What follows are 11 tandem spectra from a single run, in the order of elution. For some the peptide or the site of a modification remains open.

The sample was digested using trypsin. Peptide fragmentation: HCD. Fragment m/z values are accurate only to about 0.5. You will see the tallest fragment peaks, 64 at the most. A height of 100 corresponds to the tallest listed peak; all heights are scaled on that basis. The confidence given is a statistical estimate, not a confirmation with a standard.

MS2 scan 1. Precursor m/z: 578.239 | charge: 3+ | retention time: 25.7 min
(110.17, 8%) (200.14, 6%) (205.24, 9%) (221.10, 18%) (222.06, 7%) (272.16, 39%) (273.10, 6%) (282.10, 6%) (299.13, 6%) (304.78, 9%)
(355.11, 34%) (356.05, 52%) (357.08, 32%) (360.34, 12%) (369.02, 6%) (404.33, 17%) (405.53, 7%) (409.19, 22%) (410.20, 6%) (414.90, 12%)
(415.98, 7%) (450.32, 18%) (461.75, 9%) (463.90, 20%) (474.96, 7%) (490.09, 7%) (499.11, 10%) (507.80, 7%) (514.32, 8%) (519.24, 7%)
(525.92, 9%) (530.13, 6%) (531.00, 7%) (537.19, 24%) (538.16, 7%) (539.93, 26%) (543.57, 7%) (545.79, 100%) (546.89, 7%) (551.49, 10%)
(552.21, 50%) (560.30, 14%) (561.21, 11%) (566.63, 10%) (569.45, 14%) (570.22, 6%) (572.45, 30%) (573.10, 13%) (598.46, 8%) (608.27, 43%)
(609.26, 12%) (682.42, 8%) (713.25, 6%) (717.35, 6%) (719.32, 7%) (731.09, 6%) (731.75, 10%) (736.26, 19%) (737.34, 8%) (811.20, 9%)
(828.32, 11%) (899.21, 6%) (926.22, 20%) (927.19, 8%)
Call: ARGS(ph)EDDDAQAQHPR
How sure: very likely
Could also be: none
Share of listed intensity explained: 55%; Order not shown by the fragments: A1-D7, P14-R15
Fragment ions: Imm-H = 110.17; a2 = 200.14; y3 2+ = 205.24; y2 = 272.16; y5 2+ = 304.78; y7 2+ = 404.33; y3 = 409.19; y3 M+1 = 410.20; b8-H3PO4 2+ = 414.90; b9-H3PO4 2+ = 450.32; y8 2+ = 461.75; b8 2+ = 463.90; b9-H2O 2+ = 490.09; b9 2+ = 499.11; b10-H3PO4 2+ = 514.32; y4 = 537.19; y4 M+1 = 538.16; precursor-H3PO4 3+ = 545.79; precursor-H2O 3+ = 572.45; y5 = 608.27; y5 M+1 = 609.26; b13-H3PO4 2+ = 682.42; b7-H3PO4 = 713.25; y6-NH3 = 719.32; b13 2+ = 731.75; y6 = 736.26; y6 M+1 = 737.34; b7 = 811.20; b8-H3PO4 = 828.32; b9-H3PO4 = 899.21; b8 = 926.22; b8 M+1 = 927.19

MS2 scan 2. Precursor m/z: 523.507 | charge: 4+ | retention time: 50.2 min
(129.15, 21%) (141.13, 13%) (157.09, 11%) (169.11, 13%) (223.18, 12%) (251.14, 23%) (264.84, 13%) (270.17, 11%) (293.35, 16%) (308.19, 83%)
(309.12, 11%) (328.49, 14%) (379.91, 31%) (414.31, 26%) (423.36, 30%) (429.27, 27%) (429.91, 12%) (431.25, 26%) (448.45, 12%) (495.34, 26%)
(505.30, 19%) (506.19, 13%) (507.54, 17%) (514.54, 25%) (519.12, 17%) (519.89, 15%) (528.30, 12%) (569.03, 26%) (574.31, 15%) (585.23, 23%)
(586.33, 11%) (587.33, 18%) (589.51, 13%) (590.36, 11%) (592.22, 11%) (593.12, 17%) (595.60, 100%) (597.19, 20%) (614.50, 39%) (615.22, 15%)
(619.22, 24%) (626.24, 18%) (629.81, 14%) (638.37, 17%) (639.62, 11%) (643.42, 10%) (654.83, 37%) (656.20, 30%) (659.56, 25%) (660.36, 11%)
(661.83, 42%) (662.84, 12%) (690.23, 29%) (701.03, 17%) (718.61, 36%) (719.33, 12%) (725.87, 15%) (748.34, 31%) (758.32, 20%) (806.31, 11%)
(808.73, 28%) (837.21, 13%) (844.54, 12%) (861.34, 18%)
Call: no reliable match

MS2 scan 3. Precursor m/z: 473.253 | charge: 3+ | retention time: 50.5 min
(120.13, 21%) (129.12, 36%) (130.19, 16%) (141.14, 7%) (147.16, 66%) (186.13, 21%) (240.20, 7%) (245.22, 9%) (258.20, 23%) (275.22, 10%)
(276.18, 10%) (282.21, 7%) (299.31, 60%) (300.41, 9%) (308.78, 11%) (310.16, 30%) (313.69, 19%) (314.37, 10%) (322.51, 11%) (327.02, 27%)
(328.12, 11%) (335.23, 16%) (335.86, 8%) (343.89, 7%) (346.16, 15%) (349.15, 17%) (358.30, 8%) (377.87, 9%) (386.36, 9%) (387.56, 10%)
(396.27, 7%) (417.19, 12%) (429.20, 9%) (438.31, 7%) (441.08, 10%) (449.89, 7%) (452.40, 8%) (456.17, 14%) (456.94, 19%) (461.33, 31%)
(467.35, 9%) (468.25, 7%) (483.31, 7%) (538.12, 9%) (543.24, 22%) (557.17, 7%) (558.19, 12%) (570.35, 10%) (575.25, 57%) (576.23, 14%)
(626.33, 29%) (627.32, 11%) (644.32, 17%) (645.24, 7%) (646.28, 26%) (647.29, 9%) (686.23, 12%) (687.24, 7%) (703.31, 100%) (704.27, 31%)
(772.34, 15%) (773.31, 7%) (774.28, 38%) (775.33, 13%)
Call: K(cam)LPFTAGANGEQK
How sure: toss-up
Could also be: (cam)-KLPFTAGANGEQK (long shot)
Same sequence; the site is what is uncertain.
Fragment ions (top candidate): Imm-F = 120.13; y1-H2O = 129.12; y1 = 147.16; y2 = 275.22; b2-NH3 = 282.21; b2 = 299.31; b6 2+ = 358.30; y8 2+ = 387.56; b3 = 396.27; y9 2+ = 438.31; y4 = 461.33; precursor-H2O 3+ = 467.35; b4 = 543.24; y5-H2O = 557.17; y5-NH3 = 558.19; y5 = 575.25; y5 M+1 = 576.23; b5-H2O = 626.33; b5-H2O M+1 = 627.32; b5 = 644.32; b5 M+1 = 645.24; y6 = 646.28; y6 M+1 = 647.29; y7 = 703.31; y7 M+1 = 704.27; b7 = 772.34; b7 M+1 = 773.31; y8 = 774.28; y8 M+1 = 775.33

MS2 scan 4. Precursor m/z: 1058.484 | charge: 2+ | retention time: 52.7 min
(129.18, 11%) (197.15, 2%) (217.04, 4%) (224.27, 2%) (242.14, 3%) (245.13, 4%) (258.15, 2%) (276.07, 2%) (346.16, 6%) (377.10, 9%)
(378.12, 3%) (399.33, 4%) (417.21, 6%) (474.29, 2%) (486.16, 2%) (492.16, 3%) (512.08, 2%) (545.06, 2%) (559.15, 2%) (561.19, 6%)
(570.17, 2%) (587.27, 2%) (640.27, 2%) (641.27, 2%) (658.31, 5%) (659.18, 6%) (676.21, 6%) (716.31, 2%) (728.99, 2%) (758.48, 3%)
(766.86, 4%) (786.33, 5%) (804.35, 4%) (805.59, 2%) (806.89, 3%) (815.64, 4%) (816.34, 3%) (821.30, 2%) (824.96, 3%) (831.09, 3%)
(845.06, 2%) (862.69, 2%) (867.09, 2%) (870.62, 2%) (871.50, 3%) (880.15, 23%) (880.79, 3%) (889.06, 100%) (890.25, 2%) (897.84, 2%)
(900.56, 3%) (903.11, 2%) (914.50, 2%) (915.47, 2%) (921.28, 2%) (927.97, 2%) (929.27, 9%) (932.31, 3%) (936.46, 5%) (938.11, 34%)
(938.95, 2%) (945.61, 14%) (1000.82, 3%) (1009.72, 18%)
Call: KLPFTAGANGEQKDS(ph)DTEK
How sure: near certain
Could also be: none
Share of listed intensity explained: 74%; Order not shown by the fragments: K1-L2, P3-F4, G7-A8, G10-D14, E18-K19
Fragment ions: y1-H2O = 129.18; b2 = 242.14; y2 = 276.07; y3 = 377.10; y3 M+1 = 378.12; b4 = 486.16; y4 = 492.16; y5-H3PO4 = 561.19; b5 = 587.27; b6-H2O = 640.27; b6 = 658.31; y5 = 659.18; y6-H3PO4 = 676.21; y14-H3PO4 2+ = 716.31; a8 = 758.48; y15-H3PO4 2+ = 766.86; b8 = 786.33; y7-H3PO4 = 804.35; b16-H3PO4 2+ = 821.30; y16-H2O 2+ = 880.15; y17-H3PO4 2+ or y16 2+ = 889.06; b9 = 900.56; y8-H3PO4 = 932.31; b18-H3PO4 2+ = 936.46; y17 2+ = 938.11; y18-H3PO4 2+ = 945.61; precursor-H3PO4 2+ = 1009.72

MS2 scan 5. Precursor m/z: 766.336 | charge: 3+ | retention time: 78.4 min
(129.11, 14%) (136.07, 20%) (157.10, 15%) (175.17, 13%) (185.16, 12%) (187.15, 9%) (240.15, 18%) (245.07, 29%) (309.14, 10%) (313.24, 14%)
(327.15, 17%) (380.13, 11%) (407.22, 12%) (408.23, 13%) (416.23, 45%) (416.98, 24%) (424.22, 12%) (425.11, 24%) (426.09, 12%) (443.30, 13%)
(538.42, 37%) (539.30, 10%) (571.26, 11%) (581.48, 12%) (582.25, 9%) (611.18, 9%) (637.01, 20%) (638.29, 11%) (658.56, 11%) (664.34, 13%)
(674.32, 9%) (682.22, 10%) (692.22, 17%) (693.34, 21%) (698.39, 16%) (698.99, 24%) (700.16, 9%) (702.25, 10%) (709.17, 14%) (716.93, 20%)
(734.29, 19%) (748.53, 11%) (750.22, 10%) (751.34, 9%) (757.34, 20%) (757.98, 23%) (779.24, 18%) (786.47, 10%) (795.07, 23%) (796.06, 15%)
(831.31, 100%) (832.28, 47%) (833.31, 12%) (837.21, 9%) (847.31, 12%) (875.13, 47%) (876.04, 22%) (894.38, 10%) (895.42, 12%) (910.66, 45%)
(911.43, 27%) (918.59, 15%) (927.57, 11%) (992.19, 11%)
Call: QQSVPAASSYDSPM(ox)PPSMEDR at M+1
How sure: very likely
Could also be: none
Share of listed intensity explained: 32%; Order not shown by the fragments: Q1-V4, P5-A7, S8-S12, P13-M14, P16-D20
Fragment ions: Imm-Y = 136.07; y1-H2O = 157.10; y1 = 175.17; y7 2+ = 416.23; b4-H2O = 425.11; b4 = 443.30; y9 2+ = 538.42; b6 or b12 2+ = 611.18; b7-H2O = 664.34; b7 = 682.22; y6 = 734.29; y7 = 831.31; y7 M+1 = 832.28; y17 2+ = 927.57

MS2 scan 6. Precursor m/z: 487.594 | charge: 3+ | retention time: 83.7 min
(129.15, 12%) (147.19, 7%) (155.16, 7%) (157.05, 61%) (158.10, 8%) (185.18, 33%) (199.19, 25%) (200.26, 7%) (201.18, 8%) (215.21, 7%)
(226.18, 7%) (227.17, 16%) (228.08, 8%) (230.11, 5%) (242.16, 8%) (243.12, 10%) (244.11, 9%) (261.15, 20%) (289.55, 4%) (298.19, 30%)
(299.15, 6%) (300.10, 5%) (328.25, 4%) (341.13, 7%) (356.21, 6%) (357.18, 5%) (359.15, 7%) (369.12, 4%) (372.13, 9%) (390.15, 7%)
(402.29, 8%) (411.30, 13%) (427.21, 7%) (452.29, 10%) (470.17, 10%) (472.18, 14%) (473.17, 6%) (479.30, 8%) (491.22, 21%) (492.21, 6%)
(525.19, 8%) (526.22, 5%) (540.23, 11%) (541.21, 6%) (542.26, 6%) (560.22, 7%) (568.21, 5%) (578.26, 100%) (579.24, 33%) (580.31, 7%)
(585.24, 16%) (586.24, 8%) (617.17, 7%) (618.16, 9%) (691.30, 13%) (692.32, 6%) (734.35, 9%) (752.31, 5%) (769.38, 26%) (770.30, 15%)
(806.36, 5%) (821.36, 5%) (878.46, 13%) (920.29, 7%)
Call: AILLENDLSTENK at M+1
How sure: near certain
Could also be: none
Share of listed intensity explained: 58%; Order not shown by the fragments: A1-I2
Fragment ions: y1-H2O = 129.15; y1 = 147.19; a2 = 157.05; b2 = 185.18; y2-H2O = 243.12; y2 = 261.15; b3 = 298.19; y3-H2O = 372.13; y3 = 390.15; b4 = 411.30; y4 = 491.22; y4 M+1 = 492.21; y9 2+ = 525.19; b5 = 540.23; y5-H2O = 560.22; y5 = 578.26; y5 M+1 = 579.24; y6 = 691.30; y6 M+1 = 692.32; b7-NH3 = 752.31; b7 = 769.38; b7 M+1 = 770.30; y7 = 806.36

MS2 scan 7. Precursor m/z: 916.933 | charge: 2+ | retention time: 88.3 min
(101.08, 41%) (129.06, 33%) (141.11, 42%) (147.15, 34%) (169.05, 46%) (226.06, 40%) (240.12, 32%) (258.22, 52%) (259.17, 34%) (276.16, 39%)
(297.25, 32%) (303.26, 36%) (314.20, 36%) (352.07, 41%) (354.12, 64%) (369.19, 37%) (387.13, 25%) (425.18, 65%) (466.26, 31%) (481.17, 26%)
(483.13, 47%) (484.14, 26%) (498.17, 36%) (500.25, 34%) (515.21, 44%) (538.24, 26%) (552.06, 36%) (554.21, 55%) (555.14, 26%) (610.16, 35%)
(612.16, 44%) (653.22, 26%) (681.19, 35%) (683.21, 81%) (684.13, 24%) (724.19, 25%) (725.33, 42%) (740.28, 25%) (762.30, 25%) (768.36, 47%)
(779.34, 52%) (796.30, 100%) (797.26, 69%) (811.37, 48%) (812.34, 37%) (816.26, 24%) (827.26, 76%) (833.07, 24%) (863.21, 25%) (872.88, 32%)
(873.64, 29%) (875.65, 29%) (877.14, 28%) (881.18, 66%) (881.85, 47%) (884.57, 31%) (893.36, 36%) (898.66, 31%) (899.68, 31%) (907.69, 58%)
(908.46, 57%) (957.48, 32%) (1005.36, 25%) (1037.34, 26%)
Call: APQQEELPLSSDM(diox)VEK
How sure: very likely
Could also be: none
Share of listed intensity explained: 36%; Order not shown by the fragments: A1-P2, M13-V14
Fragment ions: y1-H2O = 129.06; a2 = 141.11; y1 = 147.15; b2 = 169.05; y2 = 276.16; b3 = 297.25; b4 = 425.18; y4 = 538.24; b5 = 554.21; b5 M+1 = 555.14; y5 = 653.22; b6 = 683.21; b6 M+1 = 684.13; y6 = 740.28; b7-NH3 = 779.34; b7 = 796.30; y7 = 827.26; y14 2+ = 833.07; b8 = 893.36; precursor-H2O 2+ = 907.69; y9 = 1037.34

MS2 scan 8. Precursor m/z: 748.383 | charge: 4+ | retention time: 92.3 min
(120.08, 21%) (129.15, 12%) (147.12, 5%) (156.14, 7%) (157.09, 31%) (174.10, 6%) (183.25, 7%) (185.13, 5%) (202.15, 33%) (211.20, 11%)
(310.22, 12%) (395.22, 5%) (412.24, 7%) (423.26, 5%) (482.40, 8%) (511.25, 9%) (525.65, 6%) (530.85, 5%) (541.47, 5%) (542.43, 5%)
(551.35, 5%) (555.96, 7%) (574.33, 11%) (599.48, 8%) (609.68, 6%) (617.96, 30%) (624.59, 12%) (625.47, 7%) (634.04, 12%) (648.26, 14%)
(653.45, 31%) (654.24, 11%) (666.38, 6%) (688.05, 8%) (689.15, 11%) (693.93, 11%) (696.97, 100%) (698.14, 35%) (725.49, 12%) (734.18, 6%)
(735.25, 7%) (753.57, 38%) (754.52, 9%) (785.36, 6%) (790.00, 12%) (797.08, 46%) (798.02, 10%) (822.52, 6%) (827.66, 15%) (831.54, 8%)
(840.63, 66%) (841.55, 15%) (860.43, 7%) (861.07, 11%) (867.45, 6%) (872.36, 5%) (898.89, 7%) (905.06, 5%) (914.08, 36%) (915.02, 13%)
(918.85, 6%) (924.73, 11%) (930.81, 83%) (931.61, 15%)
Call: (cam)-GSPLVLKDPSLFSSLSASSTSSHGSSAAQK
How sure: toss-up
Could also be: none
Fragment ions: Imm-F = 120.08; y1-H2O = 129.15; y1 = 147.12; a2 = 174.10; b2 = 202.15; b4 = 412.24; b5 = 511.25; y11 2+ = 530.85; y6-NH3 or y12 2+ = 574.33; y13 2+ = 617.96; b6 = 624.59; y7 = 648.26; y14 2+ = 653.45; y15-H2O 2+ = 688.05; y15 2+ = 696.97; y16 2+ = 753.57; y8 = 785.36; y24 3+ = 790.00; y17 2+ = 797.08; y25 3+ = 827.66; y18-H2O 2+ = 831.54; y18 2+ = 840.63; b8 = 867.45; y9 = 872.36; y19 2+ = 914.08; y28 3+ = 930.81

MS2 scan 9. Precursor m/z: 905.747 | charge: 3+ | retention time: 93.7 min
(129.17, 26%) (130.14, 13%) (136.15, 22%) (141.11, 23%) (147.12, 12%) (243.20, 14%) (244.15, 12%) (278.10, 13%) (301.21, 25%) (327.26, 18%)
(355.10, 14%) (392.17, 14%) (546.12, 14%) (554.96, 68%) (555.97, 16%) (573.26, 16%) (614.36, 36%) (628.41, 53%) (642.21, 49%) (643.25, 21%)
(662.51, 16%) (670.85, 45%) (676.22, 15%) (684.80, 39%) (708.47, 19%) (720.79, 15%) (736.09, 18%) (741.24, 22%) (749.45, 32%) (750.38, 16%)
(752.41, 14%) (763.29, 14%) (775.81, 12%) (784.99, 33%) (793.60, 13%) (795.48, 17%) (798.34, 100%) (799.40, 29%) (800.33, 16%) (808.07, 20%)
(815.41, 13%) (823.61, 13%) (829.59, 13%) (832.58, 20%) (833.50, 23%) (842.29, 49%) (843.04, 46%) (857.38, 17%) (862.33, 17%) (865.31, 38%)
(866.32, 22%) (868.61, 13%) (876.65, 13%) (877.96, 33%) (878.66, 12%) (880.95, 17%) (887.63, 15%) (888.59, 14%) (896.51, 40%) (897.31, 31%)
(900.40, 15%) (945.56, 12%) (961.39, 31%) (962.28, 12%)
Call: (cam)-KDSGQYEKDFLEADAYGVSYNMK
How sure: long shot
Could also be: K(cam)DSGQYEKDFLEADAYGVSYNMK (long shot); KD(cam)SGQYEKDFLEADAYGVSYNMK (long shot); KDSGQYEK(cam)DFLEADAYGVSYNMK (long shot)
Same sequence; the site is what is uncertain.
Fragment ions (top candidate): Imm-Y = 136.15; y1 = 147.12; y2 = 278.10; b2 = 301.21; y3 = 392.17; b9 2+ = 554.96; b5 = 573.26; b10 2+ = 628.41; y5 = 642.21; y5 M+1 = 643.25; b11 2+ = 684.80; y6 = 741.24; b12 2+ = 749.45; b13 2+ = 784.99; y7 = 798.34; y7 M+1 = 799.40; b14-H2O 2+ = 833.50; b14 2+ = 842.29; y15 2+ = 862.33; b7 = 865.31; b7 M+1 = 866.32; b15 2+ = 877.96; y8 = 961.39; y8 M+1 = 962.28

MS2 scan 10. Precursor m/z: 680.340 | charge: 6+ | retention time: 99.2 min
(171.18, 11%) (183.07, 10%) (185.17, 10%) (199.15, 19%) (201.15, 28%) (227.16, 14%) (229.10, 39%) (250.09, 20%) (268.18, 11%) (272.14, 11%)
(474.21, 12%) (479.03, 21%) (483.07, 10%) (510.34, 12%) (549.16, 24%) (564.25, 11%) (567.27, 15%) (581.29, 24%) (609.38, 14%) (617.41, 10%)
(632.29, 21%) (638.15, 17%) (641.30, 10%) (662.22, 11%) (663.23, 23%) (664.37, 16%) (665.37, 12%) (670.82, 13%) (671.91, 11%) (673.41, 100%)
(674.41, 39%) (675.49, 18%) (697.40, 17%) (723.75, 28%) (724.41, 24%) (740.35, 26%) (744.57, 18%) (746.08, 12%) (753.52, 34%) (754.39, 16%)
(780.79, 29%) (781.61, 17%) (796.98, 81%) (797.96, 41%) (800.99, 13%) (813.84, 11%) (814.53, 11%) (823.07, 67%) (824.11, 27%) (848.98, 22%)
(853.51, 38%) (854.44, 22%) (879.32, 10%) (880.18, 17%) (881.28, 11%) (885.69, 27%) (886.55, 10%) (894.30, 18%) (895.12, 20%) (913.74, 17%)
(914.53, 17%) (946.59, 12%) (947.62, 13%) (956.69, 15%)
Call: EVLPASPRPDQSRPTGVPTPTSVLSC(cam)PSYEEVMHTPR at M+2
How sure: near certain
Could also be: none
Share of listed intensity explained: 24%; Order not shown by the fragments: E1-V2, L3-P9, D10-T21, S22-V23, L24-S25, P27-E31, M33-T35, P36-R37
Fragment ions: a2 = 201.15; b2 = 229.10; y2 = 272.14; y4 or b5 = 510.34; y5 = 641.30; y11 2+ = 673.41; y6 = 740.35; y12 2+ = 753.52; y14 2+ = 853.51; y16 2+ = 946.59; b9 = 947.62

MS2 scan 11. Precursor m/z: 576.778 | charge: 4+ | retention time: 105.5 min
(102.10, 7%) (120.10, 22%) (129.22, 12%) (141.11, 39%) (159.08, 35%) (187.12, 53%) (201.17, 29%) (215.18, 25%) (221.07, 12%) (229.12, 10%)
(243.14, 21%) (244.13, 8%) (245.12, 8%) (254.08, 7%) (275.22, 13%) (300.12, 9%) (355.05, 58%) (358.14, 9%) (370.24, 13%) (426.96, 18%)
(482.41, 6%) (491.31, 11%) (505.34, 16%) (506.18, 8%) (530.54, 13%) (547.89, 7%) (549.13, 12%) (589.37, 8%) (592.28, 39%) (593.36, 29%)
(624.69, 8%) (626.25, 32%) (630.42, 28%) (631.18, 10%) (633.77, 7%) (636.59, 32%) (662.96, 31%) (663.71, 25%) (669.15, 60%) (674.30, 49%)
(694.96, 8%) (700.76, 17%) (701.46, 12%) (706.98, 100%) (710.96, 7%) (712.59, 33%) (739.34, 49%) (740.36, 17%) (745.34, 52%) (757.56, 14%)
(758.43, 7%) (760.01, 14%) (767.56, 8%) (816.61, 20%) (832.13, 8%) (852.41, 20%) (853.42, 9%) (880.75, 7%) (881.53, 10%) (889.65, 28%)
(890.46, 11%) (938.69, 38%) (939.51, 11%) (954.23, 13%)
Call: ADIEDELDKT(ph)IELFSTEKK
How sure: very likely
Could also be: none
Share of listed intensity explained: 54%; Order not shown by the fragments: D8-T10, T16-E17
Fragment ions: Imm-F = 120.10; a2 = 159.08; b2 = 187.12; y2 = 275.22; b3 = 300.12; y6 2+ = 370.24; y7 2+ = 426.96; y8 2+ = 491.31; y4 = 505.34; y9 2+ = 547.89; y10-H3PO4 2+ = 589.37; y5 = 592.28; y15 3+ = 626.25; y16 3+ = 669.15; y17 3+ = 706.98; y12-H3PO4 2+ = 710.96; y6 = 739.34; y6 M+1 = 740.36; y18 3+ = 745.34; y12 2+ = 760.01; y13-H3PO4 2+ = 767.56; y13 2+ = 816.61; y14-H3PO4 2+ = 832.13; y7 = 852.41; y7 M+1 = 853.42; y14 2+ = 880.75; y15-H3PO4 2+ = 889.65; y15 2+ = 938.69; y16-H3PO4 2+ = 954.23